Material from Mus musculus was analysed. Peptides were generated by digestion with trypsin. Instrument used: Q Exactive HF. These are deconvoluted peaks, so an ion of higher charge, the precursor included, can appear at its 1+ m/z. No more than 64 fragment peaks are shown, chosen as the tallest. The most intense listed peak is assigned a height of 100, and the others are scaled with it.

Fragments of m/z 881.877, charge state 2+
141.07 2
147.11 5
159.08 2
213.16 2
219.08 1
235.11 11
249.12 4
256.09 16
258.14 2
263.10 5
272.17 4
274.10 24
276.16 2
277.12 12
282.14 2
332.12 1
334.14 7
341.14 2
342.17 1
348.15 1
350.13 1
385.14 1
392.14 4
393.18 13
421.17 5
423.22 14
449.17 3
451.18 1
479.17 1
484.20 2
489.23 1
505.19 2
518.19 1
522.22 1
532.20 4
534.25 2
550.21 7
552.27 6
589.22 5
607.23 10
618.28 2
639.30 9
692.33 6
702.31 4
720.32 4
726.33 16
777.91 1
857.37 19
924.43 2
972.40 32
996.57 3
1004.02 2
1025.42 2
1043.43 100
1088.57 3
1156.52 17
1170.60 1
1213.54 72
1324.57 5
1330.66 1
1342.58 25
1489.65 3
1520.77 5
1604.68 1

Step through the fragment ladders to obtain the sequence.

The neutral mass of the precursor (m/z 881.877, 2+) is 1761.739 Da.

y ions read from the C-terminal end; the starting point is water plus a proton (19.018):
y1 147.11: +128.09 = K
y2 276.16: +129.05 = E
y3 423.22: +147.06 = F
y4 552.27: +129.05 = E
y5 639.30: +87.03 = S
y6 726.33: +87.03 = S
y7 857.37: +131.04 = M
y8 972.40: +115.03 = D
y9 1043.43: +71.03 = A
y10 1156.52: +113.09 = L/I
y11 1213.54: +57.02 = G
y12 1342.58: +129.04 = E
y13 1489.65: +147.07 = F
y14 1604.68: +115.03 = D
How far from the last y ion to MH+? 158.07 = a gap (could be A + S, or G + T, in either order)

b series (read from the N-terminus; start 1.007, a proton):
b2 159.08: +158.07 = a gap (could be A + S, or G + T, in either order)
b3 274.10: +115.02 = D
b4 421.17: +147.07 = F
b5 550.21: +129.04 = E
b6 607.23: +57.02 = G
b7 720.32: +113.09 = L/I

Combined: <158.07>DFEGLADMSSEFEK. These steps give only the mass of each gap. Any L could be I.

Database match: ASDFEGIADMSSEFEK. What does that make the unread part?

158.07 Da is AS, whose residues add up to 158.069.
Whole peptide: calculated 1761.740 Da, measured 1761.739.

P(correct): 99%
Identified fragments:
m/z 147.11: y1+ +K
m/z 276.16: y2+ +E
m/z 423.22: y3+ +F
m/z 552.27: y4+ +E
m/z 639.30: y5+ +S
m/z 726.33: y6+ +S
m/z 857.37: y7+ +M
m/z 972.40: y8+ +D
m/z 1043.43: y9+ +A
m/z 522.22: y9++
m/z 1156.52: y10+ +I
m/z 1213.54: y11+ +G
m/z 1342.58: y12+ +E
m/z 1489.65: y13+ +F
m/z 1604.68: y14+ +D
m/z 159.08: b2+ +AS
m/z 274.10: b3+ +D
m/z 421.17: b4+ +F
m/z 550.21: b5+ +E
m/z 607.23: b6+ +G
m/z 720.32: b7+ +I
m/z 258.14: y2-H2O+
m/z 534.25: y4-H2O+
m/z 1025.42: y9-H2O+
m/z 1324.57: y12-H2O+
m/z 141.07: b2-H2O+
m/z 256.09: b3-H2O+
m/z 532.20: b5-H2O+
m/z 589.22: b6-H2O+
m/z 702.31: b7-H2O+
m/z 393.18: a4+
m/z 692.33: a7+
m/z 219.08: int(MS)
m/z 235.11: int(DF-CO)
m/z 249.12: int(FE-CO)
m/z 263.10: int(DF)
m/z 277.12: int(FE)
m/z 332.12: int(SDF-H2O)
m/z 334.14: int(FEG)
m/z 350.13: int(SDF)
m/z 392.14: int(DFE)
m/z 449.17: int(DFEG)
m/z 451.18: int(SSEF)
m/z 479.17: int(SDFE)